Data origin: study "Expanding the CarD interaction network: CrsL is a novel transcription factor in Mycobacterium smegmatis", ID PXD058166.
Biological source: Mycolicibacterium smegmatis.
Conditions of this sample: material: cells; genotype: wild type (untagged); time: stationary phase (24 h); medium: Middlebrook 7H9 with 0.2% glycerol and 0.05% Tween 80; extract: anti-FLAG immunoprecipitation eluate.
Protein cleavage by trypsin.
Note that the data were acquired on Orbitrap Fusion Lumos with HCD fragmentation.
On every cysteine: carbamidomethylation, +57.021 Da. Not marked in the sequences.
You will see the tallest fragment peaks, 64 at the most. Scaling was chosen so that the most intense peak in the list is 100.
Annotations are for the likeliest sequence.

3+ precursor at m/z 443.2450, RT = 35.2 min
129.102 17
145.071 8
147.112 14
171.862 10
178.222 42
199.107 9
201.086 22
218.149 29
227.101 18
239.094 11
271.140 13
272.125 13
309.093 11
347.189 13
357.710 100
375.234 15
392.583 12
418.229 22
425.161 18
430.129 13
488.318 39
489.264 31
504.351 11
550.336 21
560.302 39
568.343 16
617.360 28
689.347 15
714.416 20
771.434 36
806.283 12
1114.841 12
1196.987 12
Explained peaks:
y1: 147.112
y2: 218.149
y3: 347.189
y4: 418.229
y5: 489.264
y6: 560.302
y7: 689.347
b3: 271.140
b6: 568.343
y1-H2O: 129.102
b6-H2O: 550.336
int. AAE: 272.125
First choice: QAAILAAEAAAEAK, 0.99
PTMs: none; Explained intensity: 35%; Bonds covered: 9 of 13; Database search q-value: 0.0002; From protein: Spfh domain/band 7 family protein, putative (MSMEG_1517, A0QSL1); Location: 327-340; Neutral mass: 1326.713 Da; Stretches of unproven order: Q1-A3, I4-A6